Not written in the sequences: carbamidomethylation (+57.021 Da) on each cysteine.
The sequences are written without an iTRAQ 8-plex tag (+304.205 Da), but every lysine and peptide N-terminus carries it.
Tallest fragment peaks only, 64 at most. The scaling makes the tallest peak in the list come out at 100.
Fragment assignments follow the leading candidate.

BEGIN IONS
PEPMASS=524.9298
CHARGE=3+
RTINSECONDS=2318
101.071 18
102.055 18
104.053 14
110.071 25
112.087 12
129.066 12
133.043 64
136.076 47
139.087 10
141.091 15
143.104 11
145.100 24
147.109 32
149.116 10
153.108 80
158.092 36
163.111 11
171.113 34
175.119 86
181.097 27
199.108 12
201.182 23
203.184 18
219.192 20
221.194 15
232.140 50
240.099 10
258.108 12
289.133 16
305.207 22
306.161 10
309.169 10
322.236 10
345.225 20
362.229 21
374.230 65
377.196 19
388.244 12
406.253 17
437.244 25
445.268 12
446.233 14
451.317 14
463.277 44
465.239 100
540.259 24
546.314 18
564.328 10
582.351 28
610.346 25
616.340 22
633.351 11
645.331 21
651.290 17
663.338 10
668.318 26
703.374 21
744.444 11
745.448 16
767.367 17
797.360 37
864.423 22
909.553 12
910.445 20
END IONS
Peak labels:
* 101.07 = imm(Q)
* 102.06 = imm(E)
* 104.05 = imm(M)
* 112.09 = imm(R-NH3)
* 133.04 = imm(C(cam))
* 136.08 = imm(Y)
* 158.09 = y1-NH3
* 175.12 = y1
* 289.13 = y2-NH3
* 306.16 = y2
* 377.20 = y3
* 437.24 = a1
* 465.24 = b1
* 540.26 = y4
* 645.33 = b3-H2O
* 651.29 = y5-NH3
* 663.34 = b3
* 668.32 = y5
* 797.36 = y6
* 910.45 = y7
Assignment: CPTLEQYAMR (confident, 99%)
Mods: only the fixed ones
Elemental formula: C60[13C]7H109N18[15N]O20S2
Error: -4.3 ppm
Explained intensity: 40%
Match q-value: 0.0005
Protein match: T-complex protein 1 subunit epsilon (CCT5, A0A452F3U3)
Protein positions: 440-449
Taxon: Capra hircus
Order taken from the database: P2-T3

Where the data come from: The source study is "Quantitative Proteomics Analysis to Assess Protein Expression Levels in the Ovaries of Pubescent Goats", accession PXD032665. This sample is of Capra hircus origin. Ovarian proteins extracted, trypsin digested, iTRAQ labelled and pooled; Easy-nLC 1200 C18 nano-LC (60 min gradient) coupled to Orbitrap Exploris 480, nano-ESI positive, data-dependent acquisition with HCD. Sample details: strain: Anhui white goat; material: ovary; itraq mix: prepubertal and pubertal ovaries. Digest: trypsin.